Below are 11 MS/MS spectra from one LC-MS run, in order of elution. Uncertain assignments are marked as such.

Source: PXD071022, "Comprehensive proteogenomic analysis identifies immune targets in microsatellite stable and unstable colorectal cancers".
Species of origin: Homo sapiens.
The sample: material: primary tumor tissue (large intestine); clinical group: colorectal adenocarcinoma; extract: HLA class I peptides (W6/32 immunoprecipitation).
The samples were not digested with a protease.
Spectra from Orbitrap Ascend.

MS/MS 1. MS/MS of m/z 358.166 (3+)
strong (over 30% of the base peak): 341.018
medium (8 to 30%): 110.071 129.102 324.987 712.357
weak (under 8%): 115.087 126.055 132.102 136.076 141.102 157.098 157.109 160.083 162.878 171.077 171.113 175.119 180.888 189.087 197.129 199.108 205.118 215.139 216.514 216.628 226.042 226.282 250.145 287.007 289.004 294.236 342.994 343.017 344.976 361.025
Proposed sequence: not identified

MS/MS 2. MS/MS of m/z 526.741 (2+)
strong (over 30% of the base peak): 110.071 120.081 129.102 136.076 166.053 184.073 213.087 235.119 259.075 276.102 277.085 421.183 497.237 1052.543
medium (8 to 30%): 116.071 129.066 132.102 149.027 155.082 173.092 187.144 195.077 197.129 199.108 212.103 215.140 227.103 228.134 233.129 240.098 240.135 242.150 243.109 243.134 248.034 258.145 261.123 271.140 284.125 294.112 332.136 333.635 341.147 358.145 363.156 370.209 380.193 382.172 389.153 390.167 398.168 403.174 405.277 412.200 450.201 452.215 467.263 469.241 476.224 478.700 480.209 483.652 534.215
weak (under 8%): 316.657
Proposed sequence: no peptide assigned

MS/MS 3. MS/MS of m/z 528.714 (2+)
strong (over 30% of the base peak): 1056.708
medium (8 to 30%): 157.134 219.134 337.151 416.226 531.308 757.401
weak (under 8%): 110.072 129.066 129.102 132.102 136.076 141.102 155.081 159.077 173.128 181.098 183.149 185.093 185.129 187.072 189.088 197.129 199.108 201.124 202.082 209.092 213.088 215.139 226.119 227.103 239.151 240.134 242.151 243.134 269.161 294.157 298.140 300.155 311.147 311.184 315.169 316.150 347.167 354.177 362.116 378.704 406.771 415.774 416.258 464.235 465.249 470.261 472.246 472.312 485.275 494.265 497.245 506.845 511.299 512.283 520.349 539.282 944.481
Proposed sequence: none found

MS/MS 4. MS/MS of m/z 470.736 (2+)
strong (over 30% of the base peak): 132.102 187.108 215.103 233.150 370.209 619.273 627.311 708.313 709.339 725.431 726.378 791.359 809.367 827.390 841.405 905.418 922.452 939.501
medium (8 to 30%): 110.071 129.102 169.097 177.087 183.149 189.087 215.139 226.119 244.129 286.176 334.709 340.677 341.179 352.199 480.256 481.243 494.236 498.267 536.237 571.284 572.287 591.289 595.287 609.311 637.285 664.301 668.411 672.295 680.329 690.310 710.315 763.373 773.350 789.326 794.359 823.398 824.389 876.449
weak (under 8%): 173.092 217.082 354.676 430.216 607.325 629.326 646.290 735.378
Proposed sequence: KDYETATL
ID confidence: 0.95
Alternatives: -
Protein match: Alpha-actinin-1 (ACTN1, P12814)
Location: 420-427
Residues the ladder does not order: K1-D2, Y3-E4
Fragment ions:
132.102: y1
233.150: y2
244.129: b2
536.237: b4
637.285: b5
708.313: b6
809.367: b7
215.139: y2-18
286.176: y3-18
794.359: y7-18
226.119: b2-18
619.273: b5-18
690.310: b6-18
791.359: b7-18
680.329: a6

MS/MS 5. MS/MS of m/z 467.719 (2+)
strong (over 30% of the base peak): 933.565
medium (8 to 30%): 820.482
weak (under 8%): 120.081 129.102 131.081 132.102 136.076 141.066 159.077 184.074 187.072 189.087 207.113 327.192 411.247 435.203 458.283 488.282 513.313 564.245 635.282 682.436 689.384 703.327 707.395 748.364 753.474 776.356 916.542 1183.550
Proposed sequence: DALAEERM
ID confidence: 0.90
Alternatives: -
Protein match: DnaJ homolog subfamily B member 6 (DNAJB6, O75190)
Location: 236-243
Residues the ladder does not order: D1-A2, E6-M8
Fragment ions:
435.203: y3
564.245: y4
635.282: y5
748.364: y6
187.072: b2
159.077: a2

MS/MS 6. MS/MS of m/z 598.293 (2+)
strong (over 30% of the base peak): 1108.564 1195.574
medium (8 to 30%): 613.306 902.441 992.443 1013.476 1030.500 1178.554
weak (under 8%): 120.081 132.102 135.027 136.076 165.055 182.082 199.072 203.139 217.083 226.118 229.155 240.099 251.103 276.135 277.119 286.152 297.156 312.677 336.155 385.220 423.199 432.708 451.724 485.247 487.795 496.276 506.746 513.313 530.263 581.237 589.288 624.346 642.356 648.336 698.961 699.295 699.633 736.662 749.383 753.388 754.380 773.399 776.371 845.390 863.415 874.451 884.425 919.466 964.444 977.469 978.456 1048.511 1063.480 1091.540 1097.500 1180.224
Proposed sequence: REVKEMEQF
ID confidence: 0.95
Alternatives: -
Protein match: Testin (TES, Q9UGI8)
Location: 170-178
Residues the ladder does not order: R1-E2
Fragment ions:
286.152: b2
385.220: b3
513.313: b4
642.356: b5
773.399: b6
902.441: b7
451.724: b7(2+)
1030.500: b8
276.135: y2-18
277.119: y2-17
624.346: b5-18
312.677: b5-18(2+)
884.425: b7-18
1013.476: b8-17
506.746: b8-18(2+)
874.451: a7
589.288: p-18(2+)
1195.574: p
120.081: Imm-F

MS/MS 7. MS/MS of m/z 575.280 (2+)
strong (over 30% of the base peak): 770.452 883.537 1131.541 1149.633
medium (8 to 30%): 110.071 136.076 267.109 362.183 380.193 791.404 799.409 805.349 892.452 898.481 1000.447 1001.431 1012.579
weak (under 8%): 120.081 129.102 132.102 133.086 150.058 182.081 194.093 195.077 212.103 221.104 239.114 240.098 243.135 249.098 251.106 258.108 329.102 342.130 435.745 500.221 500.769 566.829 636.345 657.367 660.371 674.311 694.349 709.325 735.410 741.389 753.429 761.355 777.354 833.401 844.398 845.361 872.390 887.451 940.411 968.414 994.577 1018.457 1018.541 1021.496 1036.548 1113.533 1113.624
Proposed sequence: QETPRNYEL
ID confidence: 0.90
Alternatives: -
Protein match: E3 ubiquitin-protein ligase RNF31 (RNF31, Q96EP0)
Location: 667-675
Residues the ladder does not order: R5-E8
Fragment ions:
132.102: y1
694.349: y5
791.404: y6
892.452: y7
1021.496: y8
258.108: b2
1018.457: b8
243.135: y2-18
240.098: b2-18
342.130: b3-17
709.325: b6-17
872.390: b7-17
1000.447: b8-18
1001.431: b8-17
136.076: Imm-Y

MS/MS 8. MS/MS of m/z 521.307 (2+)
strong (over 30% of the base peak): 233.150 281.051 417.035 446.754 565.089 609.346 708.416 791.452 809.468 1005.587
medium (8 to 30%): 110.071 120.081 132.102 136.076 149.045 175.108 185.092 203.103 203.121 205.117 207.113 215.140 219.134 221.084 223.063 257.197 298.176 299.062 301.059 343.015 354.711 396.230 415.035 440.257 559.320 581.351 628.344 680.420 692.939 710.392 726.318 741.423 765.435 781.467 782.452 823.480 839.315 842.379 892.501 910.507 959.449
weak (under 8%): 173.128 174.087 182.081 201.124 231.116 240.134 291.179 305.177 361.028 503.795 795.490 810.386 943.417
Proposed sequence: TTLHRVTTI
ID confidence: 0.45
Alternatives: RPAQGVVTTL [0.40]
Another sequence also explains some of the peaks.
Fragment ions for the first candidate:
132.102: y1
233.150: y2
203.103: b2
609.346: b5
305.177: b5(2+)
708.416: b6
354.711: b6(2+)
809.468: b7
910.507: b8
215.140: y2-18
185.092: b2-18
298.176: b3-18
791.452: b7-18
396.230: b7-18(2+)
892.501: b8-18
446.754: b8-18(2+)
175.108: a2
581.351: a5
680.420: a6
781.467: a7
173.128: int(VT-28)
201.124: int(VT)
110.071: Imm-H

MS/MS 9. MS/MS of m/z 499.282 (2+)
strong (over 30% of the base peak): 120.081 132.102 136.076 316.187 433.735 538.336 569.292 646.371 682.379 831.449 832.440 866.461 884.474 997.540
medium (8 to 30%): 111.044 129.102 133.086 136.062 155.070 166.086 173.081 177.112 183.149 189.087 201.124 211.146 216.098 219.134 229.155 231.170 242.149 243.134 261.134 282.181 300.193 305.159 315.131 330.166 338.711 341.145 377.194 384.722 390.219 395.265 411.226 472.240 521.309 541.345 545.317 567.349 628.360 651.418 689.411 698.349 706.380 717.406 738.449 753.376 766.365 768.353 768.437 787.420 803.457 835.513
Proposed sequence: LPKDLDPSL
ID confidence: 0.90
Alternatives: -
Protein match: Chitotriosidase-1 (CHIT1, Q13231)
Location: 42-50
Residues the ladder does not order: K3-L5
Fragment ions:
132.102: y1
219.134: y2
316.187: y3
787.420: y7
884.474: y8
211.146: b2
567.349: b5
682.379: b6
390.219: b7(2+)
866.461: b8
433.735: b8(2+)
201.124: y2-18
183.149: a2
472.240: int(KDLD)
569.292: int(PKDLD)

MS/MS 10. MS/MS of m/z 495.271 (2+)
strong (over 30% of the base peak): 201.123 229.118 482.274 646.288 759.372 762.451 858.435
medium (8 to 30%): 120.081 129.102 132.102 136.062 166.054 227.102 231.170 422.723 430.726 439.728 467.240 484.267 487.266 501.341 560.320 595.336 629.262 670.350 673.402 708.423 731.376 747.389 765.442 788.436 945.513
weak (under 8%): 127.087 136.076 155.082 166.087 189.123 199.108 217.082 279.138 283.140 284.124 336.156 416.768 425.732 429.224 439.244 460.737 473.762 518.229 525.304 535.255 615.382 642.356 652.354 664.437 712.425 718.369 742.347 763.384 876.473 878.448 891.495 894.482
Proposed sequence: KEMEQLVL
ID confidence: 0.85
Alternatives: -
Protein match: Synapse-associated protein 1 (SYAP1, Q96A49)
Location: 292-299
Residues the ladder does not order: K1-E4
Fragment ions:
132.102: y1
231.170: y2
518.229: b4
646.288: b5
759.372: b6
858.435: b7
629.262: b5-17
742.347: b6-17
731.376: a6

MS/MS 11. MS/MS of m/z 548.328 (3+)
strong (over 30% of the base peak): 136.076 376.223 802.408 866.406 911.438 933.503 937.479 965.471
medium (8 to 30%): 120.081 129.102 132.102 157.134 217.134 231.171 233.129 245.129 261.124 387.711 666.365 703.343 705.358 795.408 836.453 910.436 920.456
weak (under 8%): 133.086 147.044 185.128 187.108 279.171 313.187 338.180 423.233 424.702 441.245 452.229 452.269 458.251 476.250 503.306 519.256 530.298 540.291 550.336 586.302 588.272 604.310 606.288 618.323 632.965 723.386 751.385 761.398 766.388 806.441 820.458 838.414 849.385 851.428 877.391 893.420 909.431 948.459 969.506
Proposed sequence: none found
Some peaks fit a peptide that may have been co-isolated: YPSKQFDVL [z=2] - y1 132.102, y2 231.171, b2 261.124, b4 476.250, b5 604.310, y7 836.453, b7 866.406, y8 933.503, b8 965.471